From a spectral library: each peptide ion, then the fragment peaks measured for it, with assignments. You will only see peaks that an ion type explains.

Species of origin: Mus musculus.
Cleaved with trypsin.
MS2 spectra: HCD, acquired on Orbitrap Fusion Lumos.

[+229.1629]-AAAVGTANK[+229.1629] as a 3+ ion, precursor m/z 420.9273
141.0659 5 GT-H2O internal
159.0764 2 GT internal
230.1703 40 intact tag
273.2126 4 a1
301.2076 12 b1
344.2498 8 a2
372.2448 41 b2
376.2760 47 y1
415.2869 14 a3
443.2818 100 b3
473.2925 12 y2-NH3
490.3189 45 y2
514.3554 6 a4
542.3503 27 b4
544.3293 3 y3-NH3
561.3559 17 y3
599.3717 29 b5
662.4024 1 y4
672.4240 3 a6
682.4086 10 b6-H2O
700.4185 4 b6
719.4245 3 y5
Match confidence: very high, 99%

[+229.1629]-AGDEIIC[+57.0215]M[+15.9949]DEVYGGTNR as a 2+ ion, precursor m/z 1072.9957
175.1189 21 y1
230.1702 57 intact tag
272.1356 12 y2-NH3
273.2127 19 a1
289.1622 7 y2
301.2075 26 b1
358.2293 10 b2
473.2563 100 b3
504.2529 15 y5
574.3040 21 a4
602.2989 85 b4
650.2900 11 y6-NH3
667.3165 15 y6
687.3879 26 a5
715.3832 70 b5
766.3847 23 y7
800.4718 11 a6
828.4670 48 b6
877.4167 7 y8-H2O
895.4273 71 y8
960.5016 7 a7
988.4982 17 b7
1010.4575 12 y9
1011.4566 13 y9 iso1
1040.9933 10 prec-CH4SO 2+
1093.4907 12 y10-CH4SO
1094.4940 13 y10-CH4SO iso1
1186.5619 24 b9-CH4SO
1187.5642 26 b9-CH4SO iso1
1253.5225 23 y11-CH4SO
1315.6045 15 b10-CH4SO
1316.6080 24 b10-CH4SO iso1
1366.6056 18 y12-CH4SO
1414.6748 7 b11-CH4SO
1479.6873 12 y13-CH4SO
1608.7328 16 y14-CH4SO
Match confidence: very high, 99%

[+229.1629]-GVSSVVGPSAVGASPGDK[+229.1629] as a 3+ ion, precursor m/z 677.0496
155.0815 4 GP internal
157.0971 6 VG internal
167.0815 10 PS-H2O internal
185.0920 5 PS internal
216.0979 2 GAS internal
224.1030 26 GPS-H2O internal
228.1342 2 AVG internal
230.1701 17 intact tag
238.1185 8 PSA-H2O internal
242.1134 5 GPS internal
256.1292 4 PSA internal
313.1507 3 GPSA internal
323.1922 18 y4 2+
366.7081 3 y5 2+
376.2759 38 y1
386.2603 5 b2
412.2193 3 PSAVG internal
473.2922 6 b3
491.3032 8 y2
532.3292 4 a4
542.3140 8 b4-H2O
548.3245 27 y3
560.3242 30 b4
631.3975 19 a5
641.3820 12 b5-H2O
645.3769 90 y4
659.3925 82 b5
714.3990 3 y5-H2O
730.4663 6 a6
732.4088 31 y5
758.4609 100 b6
803.4460 11 y6
815.4821 74 b7
842.4572 4 y7-H2O
860.4670 44 y7
959.5352 9 y8
971.5713 3 a9
981.5551 5 b9-H2O
999.5669 9 b9
1030.5717 2 y9
1042.6083 5 a10
1052.5931 5 b10-H2O
1070.6030 13 b10
1169.6710 2 b11
1226.6935 2 b12
1297.7290 2 b13
Match confidence: very high, 99%

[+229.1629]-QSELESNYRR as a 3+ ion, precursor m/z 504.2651
136.0757 15 imm(Y)
158.0923 5 y1-NH3
175.1189 42 y1
202.0822 6 SN internal
230.1702 39 intact tag
348.1831 44 y5 2+
358.2290 20 b1
427.2502 8 b2-H2O
445.2613 38 b2
469.2469 16 y7 2+
477.2569 9 y3-NH3
498.2630 13 prec-H2O 3+
521.2458 5 SNYR internal
546.3090 17 a3
556.2932 7 b3-H2O
574.3041 100 b3
577.2845 12 y9 2+
591.3006 20 y4-NH3
660.3239 6 b9-NH3 2+
668.8353 5 b9 2+
678.3340 62 y5-NH3
687.3879 46 b4
695.3599 12 y5
788.4366 7 a5
807.3751 29 y6-NH3
816.4308 19 b5
824.4041 8 y6
903.4635 5 b6
920.4592 9 y7-NH3
1017.5068 5 b7
1136.5350 21 y9-NH3
1153.5627 7 y9
Match confidence: very high, 99%

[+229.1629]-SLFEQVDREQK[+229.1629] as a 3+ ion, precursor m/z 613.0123
120.0808 16 imm(F)
230.1703 100 intact tag
289.2076 10 a1
317.2025 36 b1
376.2762 51 y1
386.7299 14 y4-NH3 2+
395.2430 72 y4 2+
402.2919 12 a2
430.2868 48 b2
487.3087 13 y2-NH3
504.3350 36 y2
549.3607 13 a3
566.3203 32 y7 2+
577.3553 70 b3
602.8306 15 b8 2+
607.0094 18 prec-H2O 3+
615.3671 15 y3-H2O
630.8417 11 y8 2+
633.3777 35 y3
667.3518 9 b9 2+
678.4020 15 a4
704.3760 26 y9 2+
706.3979 79 b4
731.3812 7 b10 2+
760.9182 22 y10 2+
772.4521 16 y4-NH3
789.4776 9 y4
806.4622 11 a5
834.4564 70 b5
887.4789 34 y5-NH3
933.5242 15 b6
986.5464 12 y6-NH3
1048.5515 39 b7
1260.6749 8 y8
Match confidence: very high, 99%